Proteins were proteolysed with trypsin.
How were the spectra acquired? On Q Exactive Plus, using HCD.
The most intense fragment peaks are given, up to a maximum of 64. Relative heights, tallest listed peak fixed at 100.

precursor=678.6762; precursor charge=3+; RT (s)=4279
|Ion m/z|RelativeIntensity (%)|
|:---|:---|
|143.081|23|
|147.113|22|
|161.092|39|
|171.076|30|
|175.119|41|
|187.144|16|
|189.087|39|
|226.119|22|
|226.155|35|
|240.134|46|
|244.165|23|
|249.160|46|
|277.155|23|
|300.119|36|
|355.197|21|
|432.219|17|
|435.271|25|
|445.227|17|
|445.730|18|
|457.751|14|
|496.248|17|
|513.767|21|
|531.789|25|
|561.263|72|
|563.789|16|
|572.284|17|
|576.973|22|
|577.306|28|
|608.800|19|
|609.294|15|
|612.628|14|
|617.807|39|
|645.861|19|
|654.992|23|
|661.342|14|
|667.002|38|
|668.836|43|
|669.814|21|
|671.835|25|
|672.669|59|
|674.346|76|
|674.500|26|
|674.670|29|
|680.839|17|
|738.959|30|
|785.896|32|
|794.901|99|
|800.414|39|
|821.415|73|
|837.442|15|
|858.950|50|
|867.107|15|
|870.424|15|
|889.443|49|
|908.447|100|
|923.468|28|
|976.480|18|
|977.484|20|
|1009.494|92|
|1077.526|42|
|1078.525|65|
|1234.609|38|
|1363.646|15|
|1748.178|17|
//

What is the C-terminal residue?
Residue: arginine (R).

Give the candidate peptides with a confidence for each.
1) STEKPKEPQTSFIEQER, probability 99%

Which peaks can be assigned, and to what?
a2 161.092 | b2-H2O 171.076 | y1 175.119 | b2 189.087 | internal PQ 226.119 | internal KP 226.155 | b3-H2O 300.119 | internal EKP 355.197 | y3 432.219 | y8-H2O++ 496.248 | y4 561.263 | b10++ 563.789 | y10-H2O++ 608.800 | y10-NH3++ 609.294 | y10++ 617.807 | b12-H2O++ 671.835 | prec-H2O+++ 672.669 | y5 674.346 | b12++ 680.839 | y13-H2O++ 785.896 | y13++ 794.901 | b7 800.414 | y6 821.415 | y14++ 858.950 | y7 908.447 | y15++ 923.468 | y8 1009.494 | y10 1234.609 | y11 1363.646

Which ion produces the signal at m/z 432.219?
The annotation at m/z 432.219 is y3, which stands for the last 3 residues (QER), charge 1+.

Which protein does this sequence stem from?
Short stop, isoform H (shot, A1Z9J3), residues 2932 to 2948.

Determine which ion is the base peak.
Identity of m/z 908.447: y7 - the last 7 residues (SFIEQER), charge 1+.